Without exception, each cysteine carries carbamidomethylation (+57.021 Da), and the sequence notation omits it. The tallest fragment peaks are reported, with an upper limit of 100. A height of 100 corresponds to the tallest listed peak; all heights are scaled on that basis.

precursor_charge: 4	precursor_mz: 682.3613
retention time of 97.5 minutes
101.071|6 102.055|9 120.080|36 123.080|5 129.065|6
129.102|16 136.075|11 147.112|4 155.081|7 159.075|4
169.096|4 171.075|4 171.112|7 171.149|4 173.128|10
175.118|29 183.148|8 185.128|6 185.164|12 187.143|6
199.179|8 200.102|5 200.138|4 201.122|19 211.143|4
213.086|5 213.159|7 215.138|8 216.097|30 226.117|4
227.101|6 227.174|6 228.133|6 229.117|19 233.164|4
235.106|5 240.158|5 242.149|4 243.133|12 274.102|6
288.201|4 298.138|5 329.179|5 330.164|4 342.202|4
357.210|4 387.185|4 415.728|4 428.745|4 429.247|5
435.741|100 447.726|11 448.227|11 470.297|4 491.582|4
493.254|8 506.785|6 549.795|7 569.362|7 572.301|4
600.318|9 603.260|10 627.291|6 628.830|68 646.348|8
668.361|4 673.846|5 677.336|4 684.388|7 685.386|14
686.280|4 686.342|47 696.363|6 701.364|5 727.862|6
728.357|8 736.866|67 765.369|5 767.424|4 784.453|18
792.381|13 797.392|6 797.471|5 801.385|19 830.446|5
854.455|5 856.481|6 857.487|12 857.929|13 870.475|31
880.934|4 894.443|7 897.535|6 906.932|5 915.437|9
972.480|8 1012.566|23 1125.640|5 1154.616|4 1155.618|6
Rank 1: TNLDKLVIDLETN[+0.9840]GTLDPEEAIRR
ID confidence: 99%
Modifications: deamidation on N13
Calculated monoisotopic mass: 2725.4134 Da
Mass error: +1.0 ppm
Cleavages seen: 16 of 23
Neutral mass: 2725.416 Da
Fragment annotation: 102.06 = immonium E | 159.08 = int GT | 175.12 = y1 | 185.13 = int AI | 185.16 = int LV-CO | 187.14 = int TL-CO | 200.14 = int NL-CO | 201.12 = int LD-CO | 213.09 = int DP | 213.16 = int LV | 215.14 = int TL | 216.10 = b2 | 227.10 = int PE | 228.13 = int NL | 229.12 = int LD | 243.13 = int LE | 274.10 = int TN[+0.9840]G | 329.18 = b3 | 330.16 = int TLD | 342.20 = int IDL | 357.21 = int LDK | 387.19 = int N[+0.9840]GTL | 435.74 = y7(2+) | 470.30 = int LDKL | 491.58 = y13(3+) | 493.25 = y8(2+) | 506.79 = b9(2+) | 549.80 = y9(2+) | 572.30 = b5 | 600.32 = y10(2+) | 628.83 = y11(2+) | 668.36 = b6-NH3 | 677.34 = y12-H2O(2+) | 685.39 = b6 | 686.34 = y12(2+) | 696.36 = int PEEAIR | 727.86 = y13-H2O(2+) | 728.36 = y13-NH3(2+) | 736.87 = y13(2+) | 767.42 = b7-NH3 | 784.45 = b7 | 792.38 = y14-H2O(2+) | 801.39 = y14(2+) | 857.93 = y15(2+) | 870.48 = y7 | 897.54 = b8 | 906.93 = y16-NH3(2+) | 915.44 = y16(2+) | 1012.57 = b9 | 1125.64 = b10

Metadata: The proteins had been digested by trypsin. MS instrument: Q Exactive HF.